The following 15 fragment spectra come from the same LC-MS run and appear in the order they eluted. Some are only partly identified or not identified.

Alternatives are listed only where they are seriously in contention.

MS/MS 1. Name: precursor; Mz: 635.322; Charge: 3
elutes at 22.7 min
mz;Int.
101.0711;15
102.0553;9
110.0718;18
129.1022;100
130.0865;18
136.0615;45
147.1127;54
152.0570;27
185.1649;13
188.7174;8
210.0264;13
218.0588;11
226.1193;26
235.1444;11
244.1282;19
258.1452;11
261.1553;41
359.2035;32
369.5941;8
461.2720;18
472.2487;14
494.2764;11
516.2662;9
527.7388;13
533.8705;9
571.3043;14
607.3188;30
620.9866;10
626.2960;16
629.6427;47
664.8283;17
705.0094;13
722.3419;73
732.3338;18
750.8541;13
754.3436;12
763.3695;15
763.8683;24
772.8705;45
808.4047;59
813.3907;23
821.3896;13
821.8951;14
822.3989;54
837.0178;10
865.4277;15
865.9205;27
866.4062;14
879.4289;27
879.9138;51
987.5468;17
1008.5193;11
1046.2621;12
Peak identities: y1 at 147.1127, y2 at 261.1553, y4 at 461.2720, b4 at 472.2487, b10^2+ at 607.3188, b11^2+ at 664.8283, b12^2+ at 722.3419, b13^2+ at 772.8705, b14^2+ at 822.3989, b15^2+ at 879.4289, y1-18 at 129.1022, y1-17 at 130.0865, y2-17 at 244.1282, b13-18^2+ at 763.8683, b14-18^2+ at 813.3907, p-17^3+ at 629.6427, immonium Q at 101.0711
Assignment: IRSDLQRTQDDDTVNK
Probability: 0.90
Other candidates: none found
Chemical formula: C76H130N26O31

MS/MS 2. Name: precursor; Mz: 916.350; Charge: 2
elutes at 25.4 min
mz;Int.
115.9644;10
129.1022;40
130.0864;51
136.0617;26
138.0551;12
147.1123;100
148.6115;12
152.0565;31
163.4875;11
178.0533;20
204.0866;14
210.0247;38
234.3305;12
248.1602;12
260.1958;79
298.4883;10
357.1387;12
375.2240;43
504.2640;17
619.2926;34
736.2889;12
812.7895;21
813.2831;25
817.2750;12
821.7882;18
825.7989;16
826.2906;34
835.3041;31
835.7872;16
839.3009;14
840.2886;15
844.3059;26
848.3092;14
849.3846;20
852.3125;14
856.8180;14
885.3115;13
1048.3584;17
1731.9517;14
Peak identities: none
Assignment: no confident match

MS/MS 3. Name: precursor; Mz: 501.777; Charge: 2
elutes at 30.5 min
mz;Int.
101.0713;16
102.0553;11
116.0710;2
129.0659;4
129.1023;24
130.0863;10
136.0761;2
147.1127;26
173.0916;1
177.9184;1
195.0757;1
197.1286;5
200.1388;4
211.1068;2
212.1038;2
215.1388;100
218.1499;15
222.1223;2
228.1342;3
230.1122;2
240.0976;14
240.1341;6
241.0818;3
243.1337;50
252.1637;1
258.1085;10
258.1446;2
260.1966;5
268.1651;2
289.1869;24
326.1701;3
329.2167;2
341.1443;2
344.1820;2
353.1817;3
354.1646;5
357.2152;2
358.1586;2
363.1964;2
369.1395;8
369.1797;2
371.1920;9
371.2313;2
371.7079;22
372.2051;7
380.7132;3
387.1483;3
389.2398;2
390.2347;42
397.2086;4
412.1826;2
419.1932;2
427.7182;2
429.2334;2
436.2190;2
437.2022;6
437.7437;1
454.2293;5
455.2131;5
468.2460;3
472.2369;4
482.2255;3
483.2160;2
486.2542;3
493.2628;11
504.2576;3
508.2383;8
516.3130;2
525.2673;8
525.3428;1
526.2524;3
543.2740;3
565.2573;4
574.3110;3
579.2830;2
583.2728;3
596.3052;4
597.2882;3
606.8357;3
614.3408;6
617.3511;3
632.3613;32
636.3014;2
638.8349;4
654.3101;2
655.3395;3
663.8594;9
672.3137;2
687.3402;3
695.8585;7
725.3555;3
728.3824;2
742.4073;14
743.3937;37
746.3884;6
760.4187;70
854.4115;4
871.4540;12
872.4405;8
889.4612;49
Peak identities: y1 at 147.1127, y2 at 218.1499, y3 at 289.1869, y4 at 390.2347, y5^2+ at 252.1637, y6 at 632.3613, y7 at 760.4187, y7^2+ at 380.7132, y8 at 889.4612, b2 at 243.1337, b3 at 371.1920, y1-18 at 129.1023, y1-17 at 130.0863, y2-18 at 200.1388, y7-18 at 742.4073, y7-17 at 743.3937, y7-18^2+ at 371.7079, y8-18 at 871.4540, y8-17 at 872.4405, b3-18 at 353.1817, b3-17 at 354.1646, b4-18 at 482.2255, a2 at 215.1388, p-17^2+ at 493.2628, int(TA) at 173.0916, int(EQ-28) at 230.1122, int(EQ-18) at 240.0976, int(EQ) at 258.1085, int(ELT-18) at 326.1701, int(ELT) at 344.1820, int(LTAA) at 357.2152, int(EQE-18) at 369.1395, int(EQE) at 387.1483, int(QELT) at 472.2369, immonium Q at 101.0713, immonium E at 102.0553
Assignment: IEQELTAAK
Probability: 0.99
Other candidates: none found
Chemical formula: C43H75N11O16

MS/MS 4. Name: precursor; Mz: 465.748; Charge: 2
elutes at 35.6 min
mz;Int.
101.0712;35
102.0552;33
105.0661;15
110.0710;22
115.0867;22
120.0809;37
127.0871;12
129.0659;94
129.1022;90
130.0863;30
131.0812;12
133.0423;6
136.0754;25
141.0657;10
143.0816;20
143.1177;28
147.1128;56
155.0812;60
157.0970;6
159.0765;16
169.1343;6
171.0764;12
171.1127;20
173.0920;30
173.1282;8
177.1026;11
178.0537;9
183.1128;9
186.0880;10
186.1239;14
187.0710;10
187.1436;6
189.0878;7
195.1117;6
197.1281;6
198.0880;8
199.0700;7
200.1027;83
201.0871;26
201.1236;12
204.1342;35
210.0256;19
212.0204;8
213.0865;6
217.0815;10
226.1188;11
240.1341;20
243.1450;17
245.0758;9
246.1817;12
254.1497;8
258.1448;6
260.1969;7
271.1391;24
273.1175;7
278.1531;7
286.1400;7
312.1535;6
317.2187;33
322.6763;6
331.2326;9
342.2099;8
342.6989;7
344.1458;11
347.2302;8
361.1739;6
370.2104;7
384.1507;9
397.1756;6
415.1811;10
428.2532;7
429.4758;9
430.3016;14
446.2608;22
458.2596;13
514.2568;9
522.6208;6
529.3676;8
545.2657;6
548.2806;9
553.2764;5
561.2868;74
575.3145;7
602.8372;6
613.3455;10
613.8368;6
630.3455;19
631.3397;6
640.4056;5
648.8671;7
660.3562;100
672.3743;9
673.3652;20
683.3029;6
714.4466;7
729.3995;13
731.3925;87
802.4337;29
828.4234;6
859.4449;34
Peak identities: none
Assignment: no confident match

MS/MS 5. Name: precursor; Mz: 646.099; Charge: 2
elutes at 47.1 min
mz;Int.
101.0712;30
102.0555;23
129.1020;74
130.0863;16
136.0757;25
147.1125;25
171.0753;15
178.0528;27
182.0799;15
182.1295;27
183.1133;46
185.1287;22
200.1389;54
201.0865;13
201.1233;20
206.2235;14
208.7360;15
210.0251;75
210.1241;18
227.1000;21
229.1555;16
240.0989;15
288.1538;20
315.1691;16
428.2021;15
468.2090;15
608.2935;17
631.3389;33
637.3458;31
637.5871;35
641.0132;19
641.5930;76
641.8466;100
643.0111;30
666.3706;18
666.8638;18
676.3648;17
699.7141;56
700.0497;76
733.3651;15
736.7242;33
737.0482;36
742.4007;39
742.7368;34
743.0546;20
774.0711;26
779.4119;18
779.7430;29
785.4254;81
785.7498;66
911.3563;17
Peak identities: none
Assignment: no peptide assigned

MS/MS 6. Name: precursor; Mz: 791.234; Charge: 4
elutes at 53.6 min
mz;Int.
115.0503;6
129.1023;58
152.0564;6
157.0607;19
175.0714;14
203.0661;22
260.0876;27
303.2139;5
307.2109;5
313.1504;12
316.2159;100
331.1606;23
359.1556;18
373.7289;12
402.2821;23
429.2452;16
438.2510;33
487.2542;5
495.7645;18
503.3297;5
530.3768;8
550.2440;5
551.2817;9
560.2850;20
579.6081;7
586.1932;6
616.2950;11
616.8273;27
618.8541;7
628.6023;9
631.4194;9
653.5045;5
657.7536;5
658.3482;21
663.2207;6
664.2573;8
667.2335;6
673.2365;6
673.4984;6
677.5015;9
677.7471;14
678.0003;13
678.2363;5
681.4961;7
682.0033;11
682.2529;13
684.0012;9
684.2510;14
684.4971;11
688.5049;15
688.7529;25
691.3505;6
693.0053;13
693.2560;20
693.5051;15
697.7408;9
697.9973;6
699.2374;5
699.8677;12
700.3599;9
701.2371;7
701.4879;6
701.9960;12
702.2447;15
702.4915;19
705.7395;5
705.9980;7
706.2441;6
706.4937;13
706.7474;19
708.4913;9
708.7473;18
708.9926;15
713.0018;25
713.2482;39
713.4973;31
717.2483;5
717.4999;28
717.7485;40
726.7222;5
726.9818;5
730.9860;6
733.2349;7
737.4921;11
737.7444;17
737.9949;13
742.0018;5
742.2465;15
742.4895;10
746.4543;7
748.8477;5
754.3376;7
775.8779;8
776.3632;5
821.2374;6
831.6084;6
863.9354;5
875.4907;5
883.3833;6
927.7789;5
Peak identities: none
Assignment: no confident match

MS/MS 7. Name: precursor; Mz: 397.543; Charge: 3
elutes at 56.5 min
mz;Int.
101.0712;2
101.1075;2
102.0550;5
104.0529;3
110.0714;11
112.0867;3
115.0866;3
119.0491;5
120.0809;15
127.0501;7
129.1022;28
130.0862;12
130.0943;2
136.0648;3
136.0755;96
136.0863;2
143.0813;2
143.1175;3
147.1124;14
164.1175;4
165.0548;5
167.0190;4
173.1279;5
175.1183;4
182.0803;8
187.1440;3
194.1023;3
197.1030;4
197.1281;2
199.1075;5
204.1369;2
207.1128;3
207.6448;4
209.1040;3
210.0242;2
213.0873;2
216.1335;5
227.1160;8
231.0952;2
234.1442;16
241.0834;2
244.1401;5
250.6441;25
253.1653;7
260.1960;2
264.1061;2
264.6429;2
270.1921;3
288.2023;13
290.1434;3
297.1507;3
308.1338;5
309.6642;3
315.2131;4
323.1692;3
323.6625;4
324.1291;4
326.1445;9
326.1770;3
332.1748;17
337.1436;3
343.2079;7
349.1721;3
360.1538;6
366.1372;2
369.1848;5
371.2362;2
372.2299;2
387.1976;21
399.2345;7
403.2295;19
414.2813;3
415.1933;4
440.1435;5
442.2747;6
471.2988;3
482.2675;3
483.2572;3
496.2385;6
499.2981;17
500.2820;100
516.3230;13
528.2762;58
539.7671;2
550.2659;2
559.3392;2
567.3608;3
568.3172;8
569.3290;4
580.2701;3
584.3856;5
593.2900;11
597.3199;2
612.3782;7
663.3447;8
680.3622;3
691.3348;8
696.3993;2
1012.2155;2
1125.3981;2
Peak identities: none
Assignment: no peptide assigned

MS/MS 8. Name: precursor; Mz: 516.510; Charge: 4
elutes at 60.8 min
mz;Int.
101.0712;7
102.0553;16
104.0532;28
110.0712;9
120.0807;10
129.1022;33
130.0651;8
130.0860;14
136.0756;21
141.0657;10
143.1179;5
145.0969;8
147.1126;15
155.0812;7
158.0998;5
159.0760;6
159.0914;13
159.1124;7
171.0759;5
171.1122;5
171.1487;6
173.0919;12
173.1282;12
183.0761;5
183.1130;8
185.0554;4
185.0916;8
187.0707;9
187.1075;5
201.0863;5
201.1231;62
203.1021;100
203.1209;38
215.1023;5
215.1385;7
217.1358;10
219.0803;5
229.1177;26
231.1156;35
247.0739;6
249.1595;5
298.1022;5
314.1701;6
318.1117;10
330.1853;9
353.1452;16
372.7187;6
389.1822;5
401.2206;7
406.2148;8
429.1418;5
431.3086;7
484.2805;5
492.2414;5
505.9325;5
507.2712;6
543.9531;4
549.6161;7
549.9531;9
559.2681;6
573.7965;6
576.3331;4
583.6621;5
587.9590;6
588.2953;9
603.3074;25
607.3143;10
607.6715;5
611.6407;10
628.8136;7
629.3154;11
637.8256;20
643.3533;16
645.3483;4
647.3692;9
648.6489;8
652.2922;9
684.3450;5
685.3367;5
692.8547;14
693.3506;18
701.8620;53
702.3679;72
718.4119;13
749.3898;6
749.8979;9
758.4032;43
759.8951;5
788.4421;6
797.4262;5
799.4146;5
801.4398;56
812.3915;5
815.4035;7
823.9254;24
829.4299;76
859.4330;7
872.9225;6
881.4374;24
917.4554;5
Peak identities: none
Assignment: no confident match

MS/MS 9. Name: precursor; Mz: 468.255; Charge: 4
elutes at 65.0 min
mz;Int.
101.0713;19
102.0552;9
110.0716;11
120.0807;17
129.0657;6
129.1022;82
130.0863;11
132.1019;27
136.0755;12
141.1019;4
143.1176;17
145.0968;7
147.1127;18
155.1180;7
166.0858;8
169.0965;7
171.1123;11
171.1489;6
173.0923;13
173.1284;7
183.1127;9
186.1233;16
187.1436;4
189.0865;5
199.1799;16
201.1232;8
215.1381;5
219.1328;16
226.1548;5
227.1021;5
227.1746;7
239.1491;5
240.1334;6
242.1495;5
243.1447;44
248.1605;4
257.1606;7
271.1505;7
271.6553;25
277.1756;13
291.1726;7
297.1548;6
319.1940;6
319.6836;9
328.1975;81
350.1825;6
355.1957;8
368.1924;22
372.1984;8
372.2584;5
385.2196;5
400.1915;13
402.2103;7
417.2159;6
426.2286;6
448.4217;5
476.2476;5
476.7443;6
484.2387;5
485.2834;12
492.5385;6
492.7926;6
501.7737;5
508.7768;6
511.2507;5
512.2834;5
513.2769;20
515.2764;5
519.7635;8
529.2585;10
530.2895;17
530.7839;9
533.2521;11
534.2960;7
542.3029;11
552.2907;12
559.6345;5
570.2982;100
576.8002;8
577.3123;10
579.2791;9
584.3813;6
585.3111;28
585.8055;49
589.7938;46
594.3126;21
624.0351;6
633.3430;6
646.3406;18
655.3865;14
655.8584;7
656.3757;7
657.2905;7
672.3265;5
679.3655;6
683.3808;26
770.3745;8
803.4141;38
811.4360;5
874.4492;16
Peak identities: none
Assignment: none found

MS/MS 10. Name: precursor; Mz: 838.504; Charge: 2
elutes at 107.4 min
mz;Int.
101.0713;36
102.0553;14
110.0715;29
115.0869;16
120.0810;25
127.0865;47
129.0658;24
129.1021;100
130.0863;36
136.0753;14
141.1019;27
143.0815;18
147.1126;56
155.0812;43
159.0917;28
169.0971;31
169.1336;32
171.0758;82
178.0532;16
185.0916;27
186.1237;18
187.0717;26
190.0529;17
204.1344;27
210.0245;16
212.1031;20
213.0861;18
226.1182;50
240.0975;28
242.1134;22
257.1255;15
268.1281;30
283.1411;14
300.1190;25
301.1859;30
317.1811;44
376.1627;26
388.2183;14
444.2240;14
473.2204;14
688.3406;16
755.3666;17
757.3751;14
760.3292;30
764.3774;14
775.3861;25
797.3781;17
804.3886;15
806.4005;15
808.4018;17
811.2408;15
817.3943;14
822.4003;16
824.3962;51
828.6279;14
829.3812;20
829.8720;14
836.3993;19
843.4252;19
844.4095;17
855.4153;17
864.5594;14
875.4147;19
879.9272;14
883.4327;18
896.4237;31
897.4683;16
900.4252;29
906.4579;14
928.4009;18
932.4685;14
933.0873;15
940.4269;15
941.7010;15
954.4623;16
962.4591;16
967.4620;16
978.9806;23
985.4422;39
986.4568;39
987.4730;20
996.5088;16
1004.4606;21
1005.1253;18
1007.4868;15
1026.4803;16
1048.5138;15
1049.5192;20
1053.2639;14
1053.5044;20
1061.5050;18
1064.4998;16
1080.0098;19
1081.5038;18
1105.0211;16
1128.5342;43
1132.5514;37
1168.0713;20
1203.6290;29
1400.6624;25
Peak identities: none
Assignment: no reliable match

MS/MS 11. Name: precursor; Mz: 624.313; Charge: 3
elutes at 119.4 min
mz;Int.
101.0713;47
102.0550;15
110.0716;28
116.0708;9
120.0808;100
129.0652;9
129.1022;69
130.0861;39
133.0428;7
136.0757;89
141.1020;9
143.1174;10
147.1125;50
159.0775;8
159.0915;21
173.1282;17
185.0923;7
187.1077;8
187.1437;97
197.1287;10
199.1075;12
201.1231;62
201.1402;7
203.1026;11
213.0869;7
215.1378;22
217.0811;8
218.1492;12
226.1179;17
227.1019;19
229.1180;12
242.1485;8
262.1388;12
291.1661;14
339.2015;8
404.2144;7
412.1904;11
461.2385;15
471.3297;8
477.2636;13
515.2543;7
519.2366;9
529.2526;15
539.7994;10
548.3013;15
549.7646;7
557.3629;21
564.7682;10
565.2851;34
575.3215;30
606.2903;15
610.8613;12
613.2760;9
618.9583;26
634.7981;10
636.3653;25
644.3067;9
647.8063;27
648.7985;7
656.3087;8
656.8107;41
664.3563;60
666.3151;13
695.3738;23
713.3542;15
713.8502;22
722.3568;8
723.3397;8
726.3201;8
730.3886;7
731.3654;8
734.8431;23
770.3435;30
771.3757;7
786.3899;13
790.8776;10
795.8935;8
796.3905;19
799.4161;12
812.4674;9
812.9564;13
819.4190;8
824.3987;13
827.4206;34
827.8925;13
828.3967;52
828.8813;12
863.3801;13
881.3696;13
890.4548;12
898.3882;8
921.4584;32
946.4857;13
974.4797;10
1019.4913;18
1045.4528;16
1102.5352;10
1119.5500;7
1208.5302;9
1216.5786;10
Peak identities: none
Assignment: unidentified
Several fragments fit a peptide of similar m/z: RGFGFVYFQNHDAADK (3+), giving y1 at 147.1125, y2 at 262.1388, y4 at 404.2144, b5 at 565.2851, b6 at 664.3563, y7 at 770.3435, b7 at 827.4206, y10 at 1208.5302

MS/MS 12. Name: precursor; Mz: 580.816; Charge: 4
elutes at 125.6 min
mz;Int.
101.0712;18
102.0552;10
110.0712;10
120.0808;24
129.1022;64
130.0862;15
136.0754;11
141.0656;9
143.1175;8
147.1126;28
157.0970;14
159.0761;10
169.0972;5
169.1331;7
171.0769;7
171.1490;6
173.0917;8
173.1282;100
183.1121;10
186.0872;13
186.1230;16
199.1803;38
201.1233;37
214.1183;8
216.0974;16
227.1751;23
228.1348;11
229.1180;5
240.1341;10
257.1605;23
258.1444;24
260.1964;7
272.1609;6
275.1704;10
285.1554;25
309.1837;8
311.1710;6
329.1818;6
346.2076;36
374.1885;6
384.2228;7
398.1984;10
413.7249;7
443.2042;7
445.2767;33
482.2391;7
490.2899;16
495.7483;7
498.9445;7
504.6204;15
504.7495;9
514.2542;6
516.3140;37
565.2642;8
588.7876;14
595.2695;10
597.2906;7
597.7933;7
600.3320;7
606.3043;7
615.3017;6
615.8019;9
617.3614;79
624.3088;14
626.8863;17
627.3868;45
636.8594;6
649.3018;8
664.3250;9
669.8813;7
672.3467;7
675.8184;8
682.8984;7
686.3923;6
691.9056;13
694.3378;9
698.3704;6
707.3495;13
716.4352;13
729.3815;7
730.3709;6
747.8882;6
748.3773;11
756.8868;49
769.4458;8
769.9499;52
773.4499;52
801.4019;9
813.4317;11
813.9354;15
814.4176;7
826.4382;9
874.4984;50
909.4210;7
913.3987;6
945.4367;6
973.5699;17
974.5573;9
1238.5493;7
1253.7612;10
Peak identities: none
Assignment: none found

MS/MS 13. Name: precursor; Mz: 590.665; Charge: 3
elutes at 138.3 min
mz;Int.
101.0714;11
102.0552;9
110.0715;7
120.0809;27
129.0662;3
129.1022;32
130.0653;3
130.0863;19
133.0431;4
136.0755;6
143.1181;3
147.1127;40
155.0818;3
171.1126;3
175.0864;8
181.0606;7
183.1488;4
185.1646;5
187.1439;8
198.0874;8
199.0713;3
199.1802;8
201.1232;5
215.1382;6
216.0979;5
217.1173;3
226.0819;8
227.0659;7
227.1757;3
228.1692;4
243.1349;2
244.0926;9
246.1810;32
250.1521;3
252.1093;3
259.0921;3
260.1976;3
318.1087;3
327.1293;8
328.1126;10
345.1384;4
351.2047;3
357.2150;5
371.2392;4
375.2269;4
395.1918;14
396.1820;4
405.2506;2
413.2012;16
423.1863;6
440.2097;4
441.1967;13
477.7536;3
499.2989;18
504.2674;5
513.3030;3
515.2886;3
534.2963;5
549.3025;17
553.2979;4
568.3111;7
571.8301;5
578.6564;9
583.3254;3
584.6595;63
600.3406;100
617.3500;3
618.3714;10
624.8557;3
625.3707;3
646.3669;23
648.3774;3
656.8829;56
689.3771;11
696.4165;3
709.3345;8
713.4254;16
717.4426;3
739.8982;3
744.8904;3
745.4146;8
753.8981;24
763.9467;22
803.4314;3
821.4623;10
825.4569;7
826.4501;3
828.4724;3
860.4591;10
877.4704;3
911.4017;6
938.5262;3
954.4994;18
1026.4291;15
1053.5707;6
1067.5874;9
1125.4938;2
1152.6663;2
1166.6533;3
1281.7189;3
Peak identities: y1 at 147.1127, y2 at 246.1810, y3 at 375.2269, y4 at 504.2674, y5 at 617.3500, y6 at 745.4146, y8^2+ at 515.2886, y9^2+ at 571.8301, y10^2+ at 600.3406, y11^2+ at 656.8829, y12^2+ at 713.4254, y13^2+ at 763.9467, y14^2+ at 821.4623, b2 at 244.0926, b3 at 345.1384, y1-18 at 129.1022, y1-17 at 130.0863, y2-18 at 228.1692, y3-18 at 357.2150, b2-18 at 226.0819, b2-17 at 227.0659, b3-18 at 327.1293, b3-17 at 328.1126, b4-18 at 440.2097, b4-17 at 441.1967, b5-18 at 553.2979, b10-18^2+ at 568.3111, b11-18^2+ at 624.8557, b12-18^2+ at 689.3771, b13-18^2+ at 753.8981, b14-18^2+ at 803.4314, a1 at 101.0714, a2 at 216.0979, p-18^3+ at 584.6595, int(IG-28) at 143.1181, int(IG) at 171.1126, int(TL-28) at 187.1439, int(LI-28) at 199.1802, int(TL) at 215.1382, int(LI) at 227.1757, int(LE) at 243.1349, int(EE) at 259.0921, immonium E at 102.0552
Assignment: QDTLIGLRQQLEEVK
Probability: 0.99
Other candidates: none found
Chemical formula: C76H132N22O26

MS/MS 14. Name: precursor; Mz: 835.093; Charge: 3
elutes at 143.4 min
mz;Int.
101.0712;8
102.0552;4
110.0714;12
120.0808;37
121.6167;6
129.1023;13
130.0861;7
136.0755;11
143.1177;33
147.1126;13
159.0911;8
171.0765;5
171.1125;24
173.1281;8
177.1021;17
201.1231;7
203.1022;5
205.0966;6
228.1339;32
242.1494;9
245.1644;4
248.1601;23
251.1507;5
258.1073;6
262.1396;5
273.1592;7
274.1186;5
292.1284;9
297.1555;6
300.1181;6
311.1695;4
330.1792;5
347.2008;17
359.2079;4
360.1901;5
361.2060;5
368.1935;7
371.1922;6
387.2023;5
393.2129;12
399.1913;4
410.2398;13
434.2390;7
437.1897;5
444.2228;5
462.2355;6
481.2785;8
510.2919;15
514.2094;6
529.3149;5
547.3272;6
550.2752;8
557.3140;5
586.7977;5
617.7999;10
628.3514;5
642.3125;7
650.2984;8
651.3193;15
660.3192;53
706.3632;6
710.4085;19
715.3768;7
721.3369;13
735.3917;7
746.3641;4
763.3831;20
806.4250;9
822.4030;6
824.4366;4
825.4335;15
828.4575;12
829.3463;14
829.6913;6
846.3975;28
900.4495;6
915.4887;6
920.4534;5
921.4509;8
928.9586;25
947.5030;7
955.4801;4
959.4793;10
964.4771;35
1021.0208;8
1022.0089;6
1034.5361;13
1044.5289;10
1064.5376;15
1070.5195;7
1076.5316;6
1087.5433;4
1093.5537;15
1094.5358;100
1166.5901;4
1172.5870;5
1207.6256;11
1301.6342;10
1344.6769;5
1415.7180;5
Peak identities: none
Assignment: unidentified

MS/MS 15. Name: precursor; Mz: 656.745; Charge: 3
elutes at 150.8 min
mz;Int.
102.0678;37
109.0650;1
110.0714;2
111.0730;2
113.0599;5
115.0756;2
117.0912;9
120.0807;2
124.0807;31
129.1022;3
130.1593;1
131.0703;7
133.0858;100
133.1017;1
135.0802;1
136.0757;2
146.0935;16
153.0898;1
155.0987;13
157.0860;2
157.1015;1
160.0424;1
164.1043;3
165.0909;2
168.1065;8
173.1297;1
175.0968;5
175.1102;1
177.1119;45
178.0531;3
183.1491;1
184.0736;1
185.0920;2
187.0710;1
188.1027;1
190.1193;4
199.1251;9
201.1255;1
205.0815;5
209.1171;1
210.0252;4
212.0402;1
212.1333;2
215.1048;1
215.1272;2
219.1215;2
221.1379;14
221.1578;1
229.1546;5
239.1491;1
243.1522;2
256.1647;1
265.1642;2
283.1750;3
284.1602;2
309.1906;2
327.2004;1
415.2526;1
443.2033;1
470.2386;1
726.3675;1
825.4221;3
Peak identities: none
Assignment: not identified

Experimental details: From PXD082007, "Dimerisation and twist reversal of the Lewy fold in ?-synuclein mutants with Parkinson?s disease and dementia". Taxonomy: Homo sapiens. The proteins had been digested by trypsin. Fragmentation mode: HCD.